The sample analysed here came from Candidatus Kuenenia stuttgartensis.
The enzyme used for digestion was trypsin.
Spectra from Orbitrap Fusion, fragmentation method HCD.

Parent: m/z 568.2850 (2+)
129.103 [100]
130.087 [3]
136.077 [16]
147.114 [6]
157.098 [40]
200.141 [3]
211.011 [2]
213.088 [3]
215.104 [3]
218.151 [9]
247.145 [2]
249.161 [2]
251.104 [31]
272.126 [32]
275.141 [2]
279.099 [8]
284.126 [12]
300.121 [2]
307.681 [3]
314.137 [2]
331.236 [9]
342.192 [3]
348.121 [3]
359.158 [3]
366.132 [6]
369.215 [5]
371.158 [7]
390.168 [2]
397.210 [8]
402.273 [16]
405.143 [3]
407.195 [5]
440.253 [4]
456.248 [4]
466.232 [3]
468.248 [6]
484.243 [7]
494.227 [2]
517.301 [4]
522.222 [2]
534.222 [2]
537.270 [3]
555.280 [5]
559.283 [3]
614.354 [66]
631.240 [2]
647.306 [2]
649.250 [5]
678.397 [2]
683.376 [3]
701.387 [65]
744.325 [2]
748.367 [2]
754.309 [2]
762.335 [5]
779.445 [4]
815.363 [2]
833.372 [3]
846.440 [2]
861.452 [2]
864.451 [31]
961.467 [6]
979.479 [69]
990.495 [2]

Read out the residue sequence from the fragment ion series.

Converting the precursor at m/z 568.2850 (2+) to neutral mass gives 1134.555 Da.

y series, C-terminal end first, starting from the mass of water plus a proton (19.018):
y1 147.114: +128.096 = K
y2 218.151: +71.037 = A
y3 331.236: +113.085 = L/I
y4 402.273: +71.037 = A
y5 517.301: +115.028 = D
y6 614.354: +97.053 = P
y7 701.387: +87.033 = S
y8 864.451: +163.064 = Y
y9 979.479: +115.028 = D
Difference between MH+ and the last y ion: 156.08 = maybe R, or G + V; order not shown

The b series is read from the N-terminus and starts from a proton (1.007):
b? 157.098: +156.091 = maybe R, or G + V; order not shown
b? 272.126: +115.028 = D
b? 522.222: +250.096 = maybe S + Y; order not shown

Result: <156.091>DYSPDALAK, incomplete where a mass is shown. Any L could be I.

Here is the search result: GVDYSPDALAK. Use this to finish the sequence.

156.091 = GV (calculated 156.090)
Total: 1134.556 Da calculated, 1134.555 Da from the precursor.

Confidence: 0.99
Peak assignments:
  129.103 a2
  130.087 y1-17
  136.077 imm. Y
  147.114 y1
  157.098 b2
  200.141 y2-18
  213.088 int. PD
  215.104 int. VD
  218.151 y2
  251.104 int. YS
  272.126 b3
  279.099 int. DY
  284.126 int. PDA
  300.121 int. SPD
  307.681 y6^2
  331.236 y3
  342.192 y7-18^2
  348.121 int. DYS-18
  366.132 int. DYS
  371.158 int. SPDA
  397.210 int. PDAL
  402.273 y4
  468.248 int. PDALA
  494.227 a5
  517.301 y5
  522.222 b5
  559.283 parent-18^2
  614.354 y6
  683.376 y7-18
  701.387 y7
  846.440 y8-18
  864.451 y8
  961.467 y9-18
  979.479 y9